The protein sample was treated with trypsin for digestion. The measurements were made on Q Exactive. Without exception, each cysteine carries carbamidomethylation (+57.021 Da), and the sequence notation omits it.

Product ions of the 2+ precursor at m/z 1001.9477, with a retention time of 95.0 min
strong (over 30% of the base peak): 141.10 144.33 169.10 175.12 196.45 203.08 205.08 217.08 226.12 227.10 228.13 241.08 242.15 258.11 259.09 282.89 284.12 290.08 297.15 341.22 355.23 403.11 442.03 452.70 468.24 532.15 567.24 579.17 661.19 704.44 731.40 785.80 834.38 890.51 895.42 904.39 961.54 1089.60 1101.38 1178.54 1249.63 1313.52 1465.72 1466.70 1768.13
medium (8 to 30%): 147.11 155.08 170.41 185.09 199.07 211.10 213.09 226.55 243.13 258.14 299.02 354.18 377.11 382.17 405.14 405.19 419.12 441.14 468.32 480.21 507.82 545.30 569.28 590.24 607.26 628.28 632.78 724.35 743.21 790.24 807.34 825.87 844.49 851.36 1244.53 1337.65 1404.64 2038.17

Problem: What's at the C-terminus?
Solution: That is aspartate (D).

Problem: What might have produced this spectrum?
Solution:
1. LGLAVIHGEAQCSESDMAD [0.98]

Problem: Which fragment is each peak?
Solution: 205.08 [y2] | 355.23 [b4] | 545.30 [b11++] | 704.44 [b7] | 724.35 [b14-H2O++] | 825.87 [b16-NH3++] | 834.38 [b16++] | 890.51 [b9] | 961.54 [b10] | 1089.60 [b11] | 1249.63 [b12]

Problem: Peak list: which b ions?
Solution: b4, b7, b9, b10, b11, b12 and b16.

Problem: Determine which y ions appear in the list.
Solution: y2.